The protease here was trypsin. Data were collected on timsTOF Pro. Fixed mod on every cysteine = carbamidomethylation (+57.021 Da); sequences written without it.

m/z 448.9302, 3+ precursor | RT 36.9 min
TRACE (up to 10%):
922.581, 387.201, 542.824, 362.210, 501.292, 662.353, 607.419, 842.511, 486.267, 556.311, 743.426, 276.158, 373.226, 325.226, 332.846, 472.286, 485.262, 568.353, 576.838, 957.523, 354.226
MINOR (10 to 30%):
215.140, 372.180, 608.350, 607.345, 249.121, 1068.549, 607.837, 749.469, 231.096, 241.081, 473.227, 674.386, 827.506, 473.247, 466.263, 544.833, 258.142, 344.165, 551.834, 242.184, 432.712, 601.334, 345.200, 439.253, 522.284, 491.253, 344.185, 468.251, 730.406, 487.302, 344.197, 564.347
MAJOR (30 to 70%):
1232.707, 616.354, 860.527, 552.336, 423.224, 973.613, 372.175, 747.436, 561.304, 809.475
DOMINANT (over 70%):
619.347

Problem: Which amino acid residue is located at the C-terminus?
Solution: Lysine [K].

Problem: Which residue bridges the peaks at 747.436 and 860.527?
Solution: Difference 113.091, in line with leucine or isoleucine (L/I) (residue mass 113.084).

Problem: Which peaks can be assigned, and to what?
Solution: 276.158: y2, 423.224: y3, 522.284: y4, 619.347: y5, 747.436: y6, 860.527: y7, 973.613: y8, 487.302: y8^2+, 551.834: y9^2+, 616.354: y10^2+, 372.175: b3, 485.262: b4, 258.142: y2-18, 601.334: y5-18, 730.406: y6-17, 842.511: y7-18, 542.824: y9-18^2+, 607.345: y10-18^2+, 607.837: y10-17^2+, 215.140: a2, 344.185: a3, 325.226: int(KPV), 344.197: int(PVF)

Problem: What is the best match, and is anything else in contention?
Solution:
1. IEELLKPVFEK (secure)

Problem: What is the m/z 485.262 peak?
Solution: For m/z 485.262, the assignment is b4: the first 4 residues (IEEL), charge 1+.